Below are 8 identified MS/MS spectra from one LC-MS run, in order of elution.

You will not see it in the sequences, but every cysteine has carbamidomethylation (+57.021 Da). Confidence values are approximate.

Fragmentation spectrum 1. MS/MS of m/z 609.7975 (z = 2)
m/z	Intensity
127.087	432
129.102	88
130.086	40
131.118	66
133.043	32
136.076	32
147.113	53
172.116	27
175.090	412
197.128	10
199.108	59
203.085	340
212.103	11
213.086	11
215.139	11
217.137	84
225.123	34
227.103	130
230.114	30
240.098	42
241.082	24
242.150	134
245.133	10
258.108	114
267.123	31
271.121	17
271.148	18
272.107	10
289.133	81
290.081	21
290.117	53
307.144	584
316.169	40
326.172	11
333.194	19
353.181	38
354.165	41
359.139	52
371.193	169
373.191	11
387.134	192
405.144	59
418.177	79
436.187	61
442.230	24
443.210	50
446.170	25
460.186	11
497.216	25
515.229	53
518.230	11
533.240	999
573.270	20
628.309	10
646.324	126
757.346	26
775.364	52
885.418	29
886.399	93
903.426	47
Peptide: AMIQEIPECK
Chance of being right: 0.99
Runners-up: nothing close
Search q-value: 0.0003
From protein: Small ribosomal subunit protein uS3 (rpsC, Q73PM6)
Peak annotations: y1 +K = 147.113 | y2 +C = 307.144 | y3 +E = 436.187 | y4 +P = 533.240 | y5 +I = 646.324 | y6 +E = 775.364 | y7 +Q = 903.426 | b2 +AM = 203.085 | b3 +I = 316.169 | b5 +QE = 573.270 | y1-18 = 129.102 | y1-17 = 130.086 | y2-18 = 289.133 | y2-17 = 290.117 | y3-18 = 418.177 | y4-18 = 515.229 | y5-18 = 628.309 | y7-18 = 885.418 | y7-17 = 886.399 | y7-18(2+) = 443.210 | a2 = 175.090 | internal PE-28 = 199.108 | internal MI-28 = 217.137 | internal PE = 227.103 | internal QE-28 = 230.114 | internal QE-18 = 240.098 | internal IQ = 242.150 | internal MI = 245.133 | internal QE = 258.108 | internal EC = 290.081 | internal IQE-18 = 353.181 | internal IQE = 371.193 | internal MIQ = 373.191 | internal PEC = 387.134 | C(cam) immonium = 133.043

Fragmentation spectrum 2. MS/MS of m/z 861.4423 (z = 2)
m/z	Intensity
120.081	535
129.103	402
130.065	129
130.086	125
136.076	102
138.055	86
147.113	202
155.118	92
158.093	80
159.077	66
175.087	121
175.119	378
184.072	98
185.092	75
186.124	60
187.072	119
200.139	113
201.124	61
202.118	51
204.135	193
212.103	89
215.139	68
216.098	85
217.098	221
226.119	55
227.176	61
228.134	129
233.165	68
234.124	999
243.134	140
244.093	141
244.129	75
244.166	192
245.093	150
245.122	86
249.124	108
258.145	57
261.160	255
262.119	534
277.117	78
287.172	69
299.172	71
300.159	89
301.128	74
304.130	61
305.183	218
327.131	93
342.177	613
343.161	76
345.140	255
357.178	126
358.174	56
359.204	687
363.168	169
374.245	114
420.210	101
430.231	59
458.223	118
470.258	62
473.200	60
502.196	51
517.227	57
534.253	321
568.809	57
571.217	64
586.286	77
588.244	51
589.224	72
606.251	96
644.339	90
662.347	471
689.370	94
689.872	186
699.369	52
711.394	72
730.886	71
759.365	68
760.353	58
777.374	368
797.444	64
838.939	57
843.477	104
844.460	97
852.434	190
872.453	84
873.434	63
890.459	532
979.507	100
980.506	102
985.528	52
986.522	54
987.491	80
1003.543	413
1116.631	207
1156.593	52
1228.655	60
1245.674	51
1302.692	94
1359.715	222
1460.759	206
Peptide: NFTGGEIILDKNDTGK
Chance of being right: 0.99
Runners-up: nothing close
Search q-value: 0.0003
From protein: Cyclic nucleotide binding domain protein (TDE_2437, Q73JP5)
Peak annotations: y1 +K = 147.113 | y2 +G = 204.135 | y3 +T = 305.183 | y4 +D = 420.210 | y5 +N = 534.253 | y6 +K = 662.347 | y7 +D = 777.374 | y8 +L = 890.459 | y9 +I = 1003.543 | y10 +I = 1116.631 | y11 +E = 1245.674 | y13 +GG = 1359.715 | y14 +T = 1460.759 | y14(2+) = 730.886 | b2 +NF = 262.119 | b3 +T = 363.168 | b6 +GGE = 606.251 | y1-18 = 129.103 | y1-17 = 130.086 | y2-18 = 186.124 | y3-18 = 287.172 | y5-17 = 517.227 | y6-18 = 644.339 | y7-18 = 759.365 | y7-17 = 760.353 | y8-18 = 872.453 | y8-17 = 873.434 | y9-18 = 985.528 | y9-17 = 986.522 | y11-17 = 1228.655 | b2-17 = 245.093 | b6-18 = 588.244 | b6-17 = 589.224 | a2 = 234.124 | p-18(2+) = 852.434 | internal TG = 159.077 | internal GE = 187.072 | internal EI-28 = 215.139 | internal TGG = 216.098 | internal II = 227.176 | internal EI = 243.134 | internal GGE = 244.093 | internal DK = 244.129 | internal FT = 249.124 | internal GEI = 300.159 | internal TGGE = 345.140 | internal GGEI = 357.178 | internal DKN = 358.174 | internal DKND = 473.200 | F immonium = 120.081

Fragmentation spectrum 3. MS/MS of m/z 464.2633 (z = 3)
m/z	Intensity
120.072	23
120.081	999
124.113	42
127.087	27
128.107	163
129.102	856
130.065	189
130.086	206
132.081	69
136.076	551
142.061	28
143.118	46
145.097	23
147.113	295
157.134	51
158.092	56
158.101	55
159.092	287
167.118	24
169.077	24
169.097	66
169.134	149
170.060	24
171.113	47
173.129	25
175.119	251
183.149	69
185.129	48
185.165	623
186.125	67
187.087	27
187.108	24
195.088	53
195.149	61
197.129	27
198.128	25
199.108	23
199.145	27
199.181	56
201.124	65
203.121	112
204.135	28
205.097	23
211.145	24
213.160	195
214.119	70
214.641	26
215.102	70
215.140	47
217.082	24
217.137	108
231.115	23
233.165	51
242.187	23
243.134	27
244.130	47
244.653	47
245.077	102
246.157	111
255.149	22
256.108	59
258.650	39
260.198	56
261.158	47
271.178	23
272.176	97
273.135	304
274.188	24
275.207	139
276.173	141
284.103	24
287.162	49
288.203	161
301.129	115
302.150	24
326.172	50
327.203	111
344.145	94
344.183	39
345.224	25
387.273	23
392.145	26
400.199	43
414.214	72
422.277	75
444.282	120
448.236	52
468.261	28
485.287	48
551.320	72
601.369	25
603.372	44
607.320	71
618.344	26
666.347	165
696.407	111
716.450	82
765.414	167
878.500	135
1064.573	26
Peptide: IVNWLVDEFKK
Chance of being right: 0.99
Runners-up: nothing close
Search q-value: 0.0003
From protein: Chaperone protein DnaK (dnaK, Q73Q16)
Peak annotations: y1 +K = 147.113 | y2 +K = 275.207 | y3 +F = 422.277 | y4 +E = 551.320 | y5 +D = 666.347 | y6 +V = 765.414 | y7 +L = 878.500 | y8 +W = 1064.573 | b2 +IV = 213.160 | b3 +N = 327.203 | y1-18 = 129.102 | y1-17 = 130.086 | b2-18 = 195.149 | a2 = 185.165 | internal VDE = 344.145 | internal DEF = 392.145 | internal VNW = 400.199 | internal NWL = 414.214 | F immonium = 120.081 | W immonium = 159.092

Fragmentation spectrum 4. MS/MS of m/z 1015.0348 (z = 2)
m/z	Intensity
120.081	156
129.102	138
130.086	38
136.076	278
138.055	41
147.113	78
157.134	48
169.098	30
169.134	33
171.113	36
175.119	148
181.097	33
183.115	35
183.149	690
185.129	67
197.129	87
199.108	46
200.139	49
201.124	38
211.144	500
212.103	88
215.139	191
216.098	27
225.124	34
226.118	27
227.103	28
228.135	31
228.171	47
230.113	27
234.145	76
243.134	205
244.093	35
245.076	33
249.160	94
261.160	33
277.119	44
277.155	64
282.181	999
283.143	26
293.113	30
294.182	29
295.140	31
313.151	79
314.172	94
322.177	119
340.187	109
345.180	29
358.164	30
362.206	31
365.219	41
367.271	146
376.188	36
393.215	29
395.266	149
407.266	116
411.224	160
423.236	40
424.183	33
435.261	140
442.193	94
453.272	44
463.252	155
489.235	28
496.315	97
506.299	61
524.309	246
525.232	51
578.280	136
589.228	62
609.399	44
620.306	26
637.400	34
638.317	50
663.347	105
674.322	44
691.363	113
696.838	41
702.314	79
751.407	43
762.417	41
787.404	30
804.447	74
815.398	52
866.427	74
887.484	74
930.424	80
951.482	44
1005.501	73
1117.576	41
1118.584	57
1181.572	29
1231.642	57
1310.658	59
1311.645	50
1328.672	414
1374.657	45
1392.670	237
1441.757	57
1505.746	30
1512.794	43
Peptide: ELPIALPNTEM[+15.9949]LLDTQSK
Chance of being right: 0.99
Runners-up: nothing close
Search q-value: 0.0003
From protein: EF-hand domain-containing protein (TDE_2178, Q73KN9)
Peak annotations: y1 +K = 147.113 | y2 +S = 234.145 | y3 +Q = 362.206 | y4 +T = 463.252 | y5 +D = 578.280 | y6 +L = 691.363 | y7 +L = 804.447 | y8 +M[+15.9949] = 951.482 | y10 +TE = 1181.572 | y12 +PN = 1392.670 | y12(2+) = 696.838 | y13 +L = 1505.746 | b2 +EL = 243.134 | b3 +P = 340.187 | b4 +I = 453.272 | b5 +A = 524.309 | y1-18 = 129.102 | y1-17 = 130.086 | y3-17 = 345.180 | y8-64 = 887.484 | y10-64 = 1117.576 | y12-64 = 1328.672 | y12-18 = 1374.657 | y13-64 = 1441.757 | y14-64 = 1512.794 | b2-18 = 225.124 | b3-18 = 322.177 | b4-18 = 435.261 | b5-18 = 506.299 | a2 = 215.139 | a5 = 496.315 | internal PIA = 282.181 | internal PNT-18 = 295.140 | internal PNT = 313.151 | internal LPIA = 395.266 | internal PNTE = 442.193 | internal M[+15.9949]LLD = 489.235 | internal PNTEM[+15.9949] = 589.228 | internal PNTEM[+15.9949]L = 702.314

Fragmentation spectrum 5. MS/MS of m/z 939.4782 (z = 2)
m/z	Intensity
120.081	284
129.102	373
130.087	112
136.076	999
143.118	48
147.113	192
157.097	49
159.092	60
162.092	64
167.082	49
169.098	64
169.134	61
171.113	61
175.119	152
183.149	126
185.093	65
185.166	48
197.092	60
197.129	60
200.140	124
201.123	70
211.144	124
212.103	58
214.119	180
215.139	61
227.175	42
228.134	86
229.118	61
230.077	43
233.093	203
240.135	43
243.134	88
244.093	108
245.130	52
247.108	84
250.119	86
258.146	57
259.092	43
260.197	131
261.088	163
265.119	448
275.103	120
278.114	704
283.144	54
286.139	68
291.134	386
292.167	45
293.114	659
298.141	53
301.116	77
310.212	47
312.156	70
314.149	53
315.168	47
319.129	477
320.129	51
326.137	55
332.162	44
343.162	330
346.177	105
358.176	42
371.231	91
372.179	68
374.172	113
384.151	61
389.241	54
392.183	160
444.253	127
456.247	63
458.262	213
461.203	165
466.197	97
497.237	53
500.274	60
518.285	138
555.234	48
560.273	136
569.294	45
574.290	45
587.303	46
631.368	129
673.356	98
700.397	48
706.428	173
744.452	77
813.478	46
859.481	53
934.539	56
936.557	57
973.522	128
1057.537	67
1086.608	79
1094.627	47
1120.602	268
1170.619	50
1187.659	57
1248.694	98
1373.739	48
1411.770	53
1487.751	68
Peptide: YNIGDQTINDIIEELK
Chance of being right: 0.99
Runners-up: nothing close
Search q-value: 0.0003
From protein: Tex protein, putative (TDE_1012, Q73NY8)
Peak annotations: y1 +K = 147.113 | y2 +L = 260.197 | y3 +E = 389.241 | y4 +E = 518.285 | y5 +I = 631.368 | y6 +I = 744.452 | y7 +D = 859.481 | y8 +N = 973.522 | y9 +I = 1086.608 | y10 +T = 1187.659 | y13 +GDQ = 1487.751 | b2 +YN = 278.114 | y1-18 = 129.102 | y1-17 = 130.087 | y3-18 = 371.231 | y4-18 = 500.274 | y10-17 = 1170.619 | b2-17 = 261.088 | b3-17 = 374.172 | a2 = 250.119 | internal IGD = 286.139 | internal GDQ = 301.116 | internal IND = 343.162 | internal IEE = 372.179 | internal INDI = 456.247 | Y immonium = 136.076

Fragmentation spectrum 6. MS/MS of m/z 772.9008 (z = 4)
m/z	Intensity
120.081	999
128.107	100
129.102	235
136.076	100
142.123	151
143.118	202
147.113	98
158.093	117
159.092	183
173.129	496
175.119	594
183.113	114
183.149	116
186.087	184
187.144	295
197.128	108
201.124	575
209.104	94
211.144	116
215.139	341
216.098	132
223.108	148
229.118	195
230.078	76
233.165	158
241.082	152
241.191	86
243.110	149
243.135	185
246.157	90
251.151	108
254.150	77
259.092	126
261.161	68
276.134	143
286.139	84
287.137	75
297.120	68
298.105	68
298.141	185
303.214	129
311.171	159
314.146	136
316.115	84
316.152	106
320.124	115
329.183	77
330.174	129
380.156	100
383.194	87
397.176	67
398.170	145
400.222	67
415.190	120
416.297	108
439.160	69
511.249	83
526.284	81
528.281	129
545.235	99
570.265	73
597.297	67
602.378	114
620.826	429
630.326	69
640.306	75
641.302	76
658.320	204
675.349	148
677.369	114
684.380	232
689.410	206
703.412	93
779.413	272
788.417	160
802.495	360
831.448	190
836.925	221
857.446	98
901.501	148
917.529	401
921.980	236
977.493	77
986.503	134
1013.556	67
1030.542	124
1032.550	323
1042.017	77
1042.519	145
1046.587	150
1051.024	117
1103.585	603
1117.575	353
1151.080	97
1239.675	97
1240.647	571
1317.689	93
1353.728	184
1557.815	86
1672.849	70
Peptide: ITNAGAFISLEEGIDGFLHADDISWIKR
Chance of being right: 0.99
Runners-up: nothing close
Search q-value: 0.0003
From protein: Cytidylate kinase (cmk, Q73KY7)
Peak annotations: y1 +R = 175.119 | y2 +K = 303.214 | y3 +I = 416.297 | y4 +W = 602.378 | y5 +S = 689.410 | y6 +I = 802.495 | y7 +D = 917.529 | y8 +D = 1032.550 | y9 +A = 1103.585 | y10 +H = 1240.647 | y10(2+) = 620.826 | y11 +L = 1353.728 | y11(2+) = 677.369 | y13 +GF = 1557.815 | y13(2+) = 779.413 | y14 +D = 1672.849 | y14(2+) = 836.925 | y16(2+) +GI = 921.980 | y17(2+) +E = 986.503 | y18(2+) +E = 1051.024 | y20(2+) +SL = 1151.080 | b2 +IT = 215.139 | b3 +N = 329.183 | b4 +A = 400.222 | b6 +GA = 528.281 | b7 +F = 675.349 | y1-17 = 158.093 | y17-18(2+) = 977.493 | y18-18(2+) = 1042.017 | y18-17(2+) = 1042.519 | b2-18 = 197.128 | b3-18 = 311.171 | b4-17 = 383.194 | b6-17 = 511.249 | b7-17 = 658.320 | b9-18 = 857.446 | a2 = 187.144 | internal IS-28 = 173.129 | internal IS-18 = 183.113 | internal NA = 186.087 | internal IS = 201.124 | internal HA = 209.104 | internal TN = 216.098 | internal ID = 229.118 | internal FI-28 = 233.165 | internal EE-18 = 241.082 | internal NAG = 243.110 | internal LE = 243.135 | internal LH = 251.151 | internal EE = 259.092 | internal FI = 261.161 | internal GAF = 276.134 | internal GID = 286.139 | internal TNA = 287.137 | internal EEG-18 = 298.105 | internal DIS-18 = 298.141 | internal NAGA = 314.146 | internal EEG = 316.115 | internal DIS = 316.152 | internal DGF = 320.124 | internal HADD = 439.160 | F immonium = 120.081 | W immonium = 159.092

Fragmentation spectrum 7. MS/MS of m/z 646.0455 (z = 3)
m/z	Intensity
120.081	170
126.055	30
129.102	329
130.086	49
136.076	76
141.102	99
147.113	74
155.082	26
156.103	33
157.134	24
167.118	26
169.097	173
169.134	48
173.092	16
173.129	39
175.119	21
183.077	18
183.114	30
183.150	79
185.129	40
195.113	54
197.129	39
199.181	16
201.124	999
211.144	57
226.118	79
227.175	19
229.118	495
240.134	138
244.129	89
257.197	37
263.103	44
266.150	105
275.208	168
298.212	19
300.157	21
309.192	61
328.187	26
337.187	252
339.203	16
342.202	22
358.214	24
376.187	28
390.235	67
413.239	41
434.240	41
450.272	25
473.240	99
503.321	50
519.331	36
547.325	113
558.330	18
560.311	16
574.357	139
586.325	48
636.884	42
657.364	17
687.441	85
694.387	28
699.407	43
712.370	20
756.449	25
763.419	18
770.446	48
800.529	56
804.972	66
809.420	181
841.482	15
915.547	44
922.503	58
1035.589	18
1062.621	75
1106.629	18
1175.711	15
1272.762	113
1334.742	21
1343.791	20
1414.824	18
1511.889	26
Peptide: DIVPPAAPIFDLLALDKK
Chance of being right: 0.99
Runners-up: nothing close
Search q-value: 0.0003
From protein: HAMP domain protein (TDE_2115, Q73KV2)
Peak annotations: y1 +K = 147.113 | y2 +K = 275.208 | y3 +D = 390.235 | y4 +L = 503.321 | y5 +A = 574.357 | y6 +L = 687.441 | y7 +L = 800.529 | y8 +D = 915.547 | y9 +F = 1062.621 | y10 +I = 1175.711 | y11 +P = 1272.762 | y11(2+) = 636.884 | y12 +A = 1343.791 | y13 +A = 1414.824 | y14 +P = 1511.889 | y14(2+) = 756.449 | y15(2+) +P = 804.972 | b2 +DI = 229.118 | b3 +V = 328.187 | y1-18 = 129.102 | y1-17 = 130.086 | y2-18 = 257.197 | y13-17(2+) = 699.407 | a2 = 201.124 | internal PA-28 = 141.102 | internal LA-28 = 157.134 | internal PP-28 = 167.118 | internal PA = 169.097 | internal VP-28 = 169.134 | internal PI-28 = 183.150 | internal LA = 185.129 | internal PP = 195.113 | internal VP = 197.129 | internal LL-28 = 199.181 | internal PI = 211.144 | internal LL = 227.175 | internal PAA = 240.134 | internal DK = 244.129 | internal FD = 263.103 | internal PPA = 266.150 | internal LLA = 298.212 | internal ALD = 300.157 | internal PPAA = 337.187 | internal DLL = 342.202 | internal PIF = 358.214 | internal IFD = 376.187 | internal DLLA = 413.239 | internal PPAAP = 434.240 | internal PAAPI = 450.272 | internal PIFD = 473.240 | internal PPAAPI = 547.325 | internal PIFDL = 586.325 | F immonium = 120.081

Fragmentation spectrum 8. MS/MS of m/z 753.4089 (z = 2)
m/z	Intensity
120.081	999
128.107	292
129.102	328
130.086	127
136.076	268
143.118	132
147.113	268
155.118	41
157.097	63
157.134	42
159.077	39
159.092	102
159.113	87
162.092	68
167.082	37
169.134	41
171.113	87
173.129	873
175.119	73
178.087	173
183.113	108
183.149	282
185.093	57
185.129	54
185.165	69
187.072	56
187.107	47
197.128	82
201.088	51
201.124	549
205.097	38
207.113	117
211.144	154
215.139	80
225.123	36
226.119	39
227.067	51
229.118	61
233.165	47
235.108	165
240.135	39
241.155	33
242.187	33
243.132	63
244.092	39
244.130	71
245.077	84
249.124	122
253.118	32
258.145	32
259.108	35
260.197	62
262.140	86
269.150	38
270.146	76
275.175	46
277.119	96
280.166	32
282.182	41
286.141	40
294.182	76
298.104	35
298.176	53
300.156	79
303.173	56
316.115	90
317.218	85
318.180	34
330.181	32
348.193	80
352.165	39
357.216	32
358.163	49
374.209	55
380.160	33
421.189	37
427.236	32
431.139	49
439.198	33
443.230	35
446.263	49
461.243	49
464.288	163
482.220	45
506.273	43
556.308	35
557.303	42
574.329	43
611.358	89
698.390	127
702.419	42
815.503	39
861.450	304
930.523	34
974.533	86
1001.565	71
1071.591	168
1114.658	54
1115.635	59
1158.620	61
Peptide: SLFSPIYSFFGLK
Chance of being right: 0.99
Runners-up: nothing close
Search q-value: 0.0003
From protein: Flagellar protein FlbB (TDE_1334, Q73N22)
Peak annotations: y1 +K = 147.113 | y2 +L = 260.197 | y3 +G = 317.218 | y4 +F = 464.288 | y5 +F = 611.358 | y6 +S = 698.390 | y7 +Y = 861.450 | y8 +I = 974.533 | y9 +P = 1071.591 | y10 +S = 1158.620 | b2 +SL = 201.124 | b3 +F = 348.193 | y1-18 = 129.102 | y1-17 = 130.086 | y2-18 = 242.187 | b2-18 = 183.113 | b3-18 = 330.181 | a2 = 173.129 | internal GL-28 = 143.118 | internal SP-28 = 157.097 | internal SP-18 = 167.082 | internal GL = 171.113 | internal PI-28 = 183.149 | internal SP = 185.093 | internal FG = 205.097 | internal FS-28 = 207.113 | internal PI = 211.144 | internal FS = 235.108 | internal SPI-18 = 280.166 | internal SPI = 298.176 | internal FGL = 318.180 | internal FFG = 352.165 | internal PIY = 374.209 | internal SFFG = 439.198 | internal SPIY = 461.243 | F immonium = 120.081 | Y immonium = 136.076
Probably co-isolated: LSVGLEDAEDIIADLKQALDK, 3+, precursor 752.74. Ions: y2 = 262.140 | b4 = 357.216 | y4 = 446.263 | y6 = 702.419 | y7 = 815.503 | y8 = 930.523 | y9 = 1001.565

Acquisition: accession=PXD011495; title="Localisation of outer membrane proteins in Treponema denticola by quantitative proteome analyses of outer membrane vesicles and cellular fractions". The biological source of the sample is Treponema denticola ATCC 35405. Conditions of this sample: strain: ATCC 35405. Protease: trypsin. Instrument: Q Exactive (fragmentation by HCD).